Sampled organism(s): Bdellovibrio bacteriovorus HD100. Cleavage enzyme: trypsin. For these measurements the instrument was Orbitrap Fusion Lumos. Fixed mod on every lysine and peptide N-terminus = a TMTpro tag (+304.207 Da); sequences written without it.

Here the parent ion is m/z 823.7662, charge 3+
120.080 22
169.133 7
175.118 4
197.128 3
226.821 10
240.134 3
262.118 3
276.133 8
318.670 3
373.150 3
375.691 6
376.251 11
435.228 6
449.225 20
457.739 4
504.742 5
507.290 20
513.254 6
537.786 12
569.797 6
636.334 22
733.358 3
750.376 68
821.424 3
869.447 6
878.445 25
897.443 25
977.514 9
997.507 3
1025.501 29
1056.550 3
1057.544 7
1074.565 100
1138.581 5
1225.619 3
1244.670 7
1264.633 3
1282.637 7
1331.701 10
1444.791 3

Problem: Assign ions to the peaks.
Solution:
120.080 → F immonium
169.133 → int. PV-CO
175.118 → y1
197.128 → int. PV
262.118 → int. NF
276.133 → int. FQ
376.251 → b1
507.290 → b2
537.786 → y10 2+
636.334 → b3
750.376 → b4
821.424 → y7
869.447 → a5
878.445 → y8
897.443 → b5
977.514 → y9
997.507 → a6
1025.501 → b6
1056.550 → y10-H2O
1057.544 → y10-NH3
1074.565 → y10
1138.581 → b7
1225.619 → b8
1244.670 → y12
1264.633 → b9-H2O
1282.637 → b9
1331.701 → y13
1444.791 → y14

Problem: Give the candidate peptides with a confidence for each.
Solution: AMENFQISGIPVGANQSFVR
Confidence: 0.95
Alternatives: -